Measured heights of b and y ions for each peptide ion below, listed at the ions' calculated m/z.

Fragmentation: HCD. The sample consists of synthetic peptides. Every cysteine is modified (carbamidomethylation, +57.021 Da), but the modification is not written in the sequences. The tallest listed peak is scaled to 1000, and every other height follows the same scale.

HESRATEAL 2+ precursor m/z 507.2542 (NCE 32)
[132.102] 240 "y1"
[203.139] 150 "y2"
[267.109] 340 "b2"
[291.143] 20 "b5++"
[341.667] 110 "b6++"
[406.188] 720 "b7++"
[441.707] 630 "b8++"
[510.242] 30 "b4"
[660.367] 50 "y6"
[682.327] 30 "b6"
[747.400] 720 "y7"
[811.369] 300 "b7"
[876.442] 1000 "y8"
[882.406] 200 "b8"

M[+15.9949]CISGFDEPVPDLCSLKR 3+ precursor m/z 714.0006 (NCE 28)
[175.119] 50 "y1"
[303.214] 20 "y2"
[308.073] 230 "b2"
[388.726] 50 "y6++"
[421.157] 240 "b3"
[494.766] 720 "y8++"
[503.330] 20 "y4"
[508.189] 60 "b4"
[592.826] 130 "y10++"
[657.348] 50 "y11++"
[663.361] 80 "y5"
[712.279] 60 "b6"
[714.861] 80 "y12++"
[776.445] 90 "y6"
[788.395] 40 "y13++"
[816.906] 110 "y14++"
[827.306] 100 "b7"
[860.422] 390 "y15++"
[891.472] 60 "y7"
[916.964] 150 "y16++"
[956.349] 370 "b8"
[988.524] 1000 "y8"
[996.979] 10 "y17++"
[1087.593] 40 "y9"
[1152.470] 40 "b10"
[1184.646] 140 "y10"

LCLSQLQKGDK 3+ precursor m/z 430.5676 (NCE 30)
[147.113] 220 "y1"
[262.140] 40 "y2"
[274.122] 660 "b2"
[319.161] 340 "y3"
[344.703] 30 "y6++"
[387.206] 50 "b3"
[408.732] 110 "y7++"
[447.256] 320 "y4"
[452.248] 660 "y8++"
[508.790] 820 "y9++"
[575.315] 290 "y5"
[588.806] 980 "y10++"
[602.297] 100 "b5"
[688.399] 580 "y6"
[816.457] 230 "y7"
[903.489] 1000 "y8"
[1016.573] 40 "y9"

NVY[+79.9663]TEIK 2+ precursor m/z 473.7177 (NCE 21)
[147.113] 110 "y1"
[214.119] 260 "b2"
[260.197] 90 "y2"
[389.239] 20 "y3"
[416.696] 140 "y6++"
[490.287] 90 "y4"
[687.239] 40 "b5"
[733.317] 1000 "y5"
[800.323] 10 "b6"
[832.385] 40 "y6"

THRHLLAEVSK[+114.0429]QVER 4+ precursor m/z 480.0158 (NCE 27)
[175.119] 140 "y1"
[239.114] 30 "b2"
[266.148] 20 "y4++"
[266.641] 30 "b4++"
[304.162] 260 "y2"
[323.183] 150 "b5++"
[379.725] 180 "b6++"
[387.217] 60 "y5++"
[395.215] 20 "b3"
[403.230] 500 "y3"
[415.243] 120 "b7++"
[430.733] 60 "y6++"
[462.925] 50 "b11+++"
[479.764] 630 "b8++"
[480.267] 1000 "y7++"
[505.611] 50 "b12+++"
[529.299] 410 "b9++"
[531.289] 590 "y4"
[532.274] 210 "b4"
[538.634] 20 "b13+++"
[544.788] 20 "y8++"
[560.316] 10 "y13+++"
[572.815] 240 "b10++"
[580.307] 50 "y9++"
[636.849] 40 "y10++"
[645.358] 60 "b5"
[693.884] 30 "b11++"
[757.913] 20 "b12++"
[758.442] 50 "b6"
[773.426] 40 "y5"
[829.479] 20 "b7"
[860.458] 60 "y6"
[958.522] 40 "b8"
[959.527] 40 "y7"
[1057.590] 10 "b9"

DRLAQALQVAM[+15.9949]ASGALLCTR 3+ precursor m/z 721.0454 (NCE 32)
[175.119] 150 "y1"
[272.135] 40 "b2"
[276.167] 160 "y2"
[292.661] 70 "b5++"
[328.180] 330 "b6++"
[331.686] 20 "y5++"
[384.722] 570 "b7++"
[385.219] 210 "b3"
[436.197] 490 "y3"
[439.232] 20 "y8++"
[448.751] 650 "b8++"
[456.257] 120 "b4"
[498.285] 690 "b9++"
[533.804] 350 "b10++"
[548.268] 50 "y10++"
[549.281] 610 "y4"
[583.786] 30 "y11++"
[584.315] 290 "b5"
[607.322] 160 "b11++"
[633.321] 10 "y12++"
[642.840] 60 "b12++"
[655.352] 800 "b6"
[662.365] 440 "y5"
[686.356] 30 "b13++"
[714.867] 30 "b14++"
[733.403] 250 "y6"
[750.385] 30 "b15++"
[768.436] 660 "b7"
[790.424] 940 "y7"
[877.456] 1000 "y8"
[896.495] 980 "b8"
[948.493] 710 "y9"
[995.563] 320 "b9"
[1066.600] 290 "b10"
[1095.529] 240 "y10"
[1166.566] 170 "y11"
[1213.636] 30 "b11"
[1265.634] 30 "y12"